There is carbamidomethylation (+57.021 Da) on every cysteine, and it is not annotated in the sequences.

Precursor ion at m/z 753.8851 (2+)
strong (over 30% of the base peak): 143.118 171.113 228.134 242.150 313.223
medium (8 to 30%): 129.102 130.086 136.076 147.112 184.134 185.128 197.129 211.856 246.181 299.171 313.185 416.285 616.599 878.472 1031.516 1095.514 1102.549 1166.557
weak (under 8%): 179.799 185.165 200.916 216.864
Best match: IGAVAGCM(ox)VTDGLVK [almost certain, 99%]
Modifications: oxidation on M8; Monoisotopic mass: 1505.7582 Da; Bonds covered: 8 of 14; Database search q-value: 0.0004; Source protein: Translation initiation factor IF-2 (infB, Q0K9B9); Location: 882-896; Organism: Cupriavidus necator; Stretches of unproven order: I1-G2, G6-C7, M8-D11, G12-L13
Ions assigned:
y1: 147.112
y2: 246.181
y4: 416.285
y8: 878.472
y10: 1095.514
y11: 1166.557
b2: 171.113
b3: 242.150
y1-H2O: 129.102
y1-NH3: 130.086
y10-CH4SO: 1031.516
y11-CH4SO: 1102.549
a2: 143.118
GAV internal: 228.134
GAVA internal: 299.171

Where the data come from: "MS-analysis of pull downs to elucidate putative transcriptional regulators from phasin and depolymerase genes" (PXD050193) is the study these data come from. Derived from Cupriavidus necator H16. The proteins had been digested by trypsin. The experiment used Q Exactive HF as its mass spectrometer. The software merged each recognised isotope cluster into one peak at charge 1.